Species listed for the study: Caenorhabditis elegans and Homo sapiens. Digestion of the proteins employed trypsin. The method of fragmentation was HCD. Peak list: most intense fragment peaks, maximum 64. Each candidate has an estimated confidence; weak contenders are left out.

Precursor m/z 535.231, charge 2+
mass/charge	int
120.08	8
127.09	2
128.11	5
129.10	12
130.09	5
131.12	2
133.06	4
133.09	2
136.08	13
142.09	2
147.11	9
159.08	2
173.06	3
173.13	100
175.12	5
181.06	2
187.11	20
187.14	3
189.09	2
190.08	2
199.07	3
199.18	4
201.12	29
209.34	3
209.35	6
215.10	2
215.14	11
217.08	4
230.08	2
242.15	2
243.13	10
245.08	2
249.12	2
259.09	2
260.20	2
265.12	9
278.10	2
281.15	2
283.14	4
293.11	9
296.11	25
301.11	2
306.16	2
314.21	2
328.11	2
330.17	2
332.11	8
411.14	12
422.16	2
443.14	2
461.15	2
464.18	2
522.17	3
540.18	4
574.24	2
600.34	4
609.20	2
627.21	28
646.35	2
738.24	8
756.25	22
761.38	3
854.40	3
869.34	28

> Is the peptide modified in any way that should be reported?
Yes - methylthio (MMTS) blocking on C8.

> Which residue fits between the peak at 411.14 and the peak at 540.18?
Gap 129.04: glutamate (E), residue mass 129.04.

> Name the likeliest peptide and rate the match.
#1 SLLESEDC[Methylthio]K [99%]

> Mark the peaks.
129.10: y1-H2O, 130.09: y1-NH3, 147.11: y1, 173.13: a2, 189.09: internal ES-CO, 199.07: internal ES-H2O, 201.12: b2, 215.14: internal LE-CO, 217.08: internal ES, 243.13: internal LE, 245.08: internal ED, 278.10: y2-H2O, 296.11: y2, 314.21: b3, 330.17: internal LES, 332.11: internal SED, 411.14: y3, 461.15: internal ESED, 522.17: y4-H2O, 540.18: y4, 609.20: y5-H2O, 627.21: y5, 738.24: y6-H2O, 756.25: y6, 869.34: y7

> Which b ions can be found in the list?
b2 and b3.

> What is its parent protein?
Keratin, type I cuticular Ha4 (KRT34, O76011, Homo sapiens), residues 358 to 366 (other genes whose proteins hold it: 2).